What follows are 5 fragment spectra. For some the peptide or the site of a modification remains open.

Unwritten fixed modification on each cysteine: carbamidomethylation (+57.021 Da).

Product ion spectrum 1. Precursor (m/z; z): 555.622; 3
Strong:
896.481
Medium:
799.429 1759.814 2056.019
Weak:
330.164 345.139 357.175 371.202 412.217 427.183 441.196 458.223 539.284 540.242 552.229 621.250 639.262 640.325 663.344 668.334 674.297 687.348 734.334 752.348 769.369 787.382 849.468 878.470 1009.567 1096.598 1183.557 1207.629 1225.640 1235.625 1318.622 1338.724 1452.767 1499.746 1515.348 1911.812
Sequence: none found
Observed mass: 1663.844 Da

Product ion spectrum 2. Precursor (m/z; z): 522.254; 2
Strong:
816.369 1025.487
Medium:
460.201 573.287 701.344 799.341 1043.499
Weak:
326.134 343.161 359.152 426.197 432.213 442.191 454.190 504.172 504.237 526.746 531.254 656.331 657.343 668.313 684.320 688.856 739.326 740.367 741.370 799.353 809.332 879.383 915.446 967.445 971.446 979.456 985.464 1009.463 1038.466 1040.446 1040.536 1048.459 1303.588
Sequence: QVDQLTN[Ammonia-loss]DK
Estimated confidence: likely, 75%
Observed mass: 1042.493 Da
Peaks accounted for:
* 326.134 = b3-NH3
* 343.161 = b3
* 359.152 = y3
* 442.191 = y4-H2O
* 454.190 = b4-NH3
* 460.201 = y4
* 573.287 = y5
* 668.313 = b6-NH3
* 684.320 = y6-NH3
* 701.344 = y6
* 799.341 = y7-NH3
* 816.369 = y7
* 879.383 = b8-H2O
* 915.446 = y8
* 1043.499 = precursor

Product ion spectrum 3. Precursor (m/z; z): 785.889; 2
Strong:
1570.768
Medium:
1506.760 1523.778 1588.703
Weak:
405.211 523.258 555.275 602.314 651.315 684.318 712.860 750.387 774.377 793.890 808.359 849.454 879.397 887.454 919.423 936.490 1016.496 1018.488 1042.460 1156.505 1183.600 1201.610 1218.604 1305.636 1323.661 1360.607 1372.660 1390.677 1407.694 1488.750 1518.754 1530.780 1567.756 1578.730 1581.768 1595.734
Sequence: TN[Ammonia-loss]EKVELQELNDR
Estimated confidence: unlikely, 35%
Observed mass: 1569.763 Da
Peaks accounted for:
* 555.275 = b5
* 684.318 = b6
* 774.377 = y6
* 887.454 = y7
* 1016.496 = y8
* 1570.768 = precursor

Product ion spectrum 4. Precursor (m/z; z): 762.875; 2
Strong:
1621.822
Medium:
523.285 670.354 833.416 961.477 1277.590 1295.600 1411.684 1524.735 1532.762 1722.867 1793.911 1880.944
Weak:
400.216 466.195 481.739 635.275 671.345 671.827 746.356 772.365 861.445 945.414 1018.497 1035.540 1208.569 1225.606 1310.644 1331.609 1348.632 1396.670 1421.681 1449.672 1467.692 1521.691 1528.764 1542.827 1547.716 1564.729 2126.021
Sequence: GASAINW[Dioxidation]TLIM[Oxidation]GDK
Estimated confidence: unlikely, 30%
Observed mass: 1523.735 Da
Peaks accounted for:
* 400.216 = b5
* 466.195 = y4
* 1396.670 = y12
* 1467.692 = y13
* 1524.735 = precursor

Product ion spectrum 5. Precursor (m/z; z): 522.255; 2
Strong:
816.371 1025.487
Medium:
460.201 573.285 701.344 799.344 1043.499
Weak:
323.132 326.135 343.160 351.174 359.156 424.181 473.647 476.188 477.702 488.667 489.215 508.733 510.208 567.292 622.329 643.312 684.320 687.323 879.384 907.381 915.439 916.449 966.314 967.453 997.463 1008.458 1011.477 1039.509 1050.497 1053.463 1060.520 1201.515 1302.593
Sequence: QVDQLTN[Ammonia-loss]DK
Estimated confidence: likely, 75%
Observed mass: 1042.495 Da
Peaks accounted for:
* 326.135 = b3-NH3
* 343.160 = b3
* 351.174 = y6++
* 359.156 = y3
* 460.201 = y4
* 573.285 = y5
* 684.320 = y6-NH3
* 701.344 = y6
* 799.344 = y7-NH3
* 816.371 = y7
* 879.384 = b8-H2O
* 915.439 = y8
* 916.449 = y8 isotope
* 1043.499 = precursor

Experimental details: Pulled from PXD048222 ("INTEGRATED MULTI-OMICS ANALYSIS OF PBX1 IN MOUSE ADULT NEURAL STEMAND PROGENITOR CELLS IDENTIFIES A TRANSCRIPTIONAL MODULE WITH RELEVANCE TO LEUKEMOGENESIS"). Sample species: Mus musculus. The study examines how the transcription factor PBX1 acts in adult mouse neurogenesis, combining ChIP-seq, ATAC-seq, RNA-seq and spatial transcriptomics. Mass spectrometry was used to validate predicted PBX1 interaction partners, such as the class I bHLH proteins TCF3, TCF4 and TCF12, in adult neural stem and progenitor cells. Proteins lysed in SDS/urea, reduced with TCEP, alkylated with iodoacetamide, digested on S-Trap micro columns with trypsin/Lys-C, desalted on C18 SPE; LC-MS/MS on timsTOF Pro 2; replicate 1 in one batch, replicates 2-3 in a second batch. Proteins were subjected to digestion with trypsin. The spectra were recorded on timsTOF Pro 2. Processing: isotope clusters collapsed and converted to charge 1; other peaks left as measured.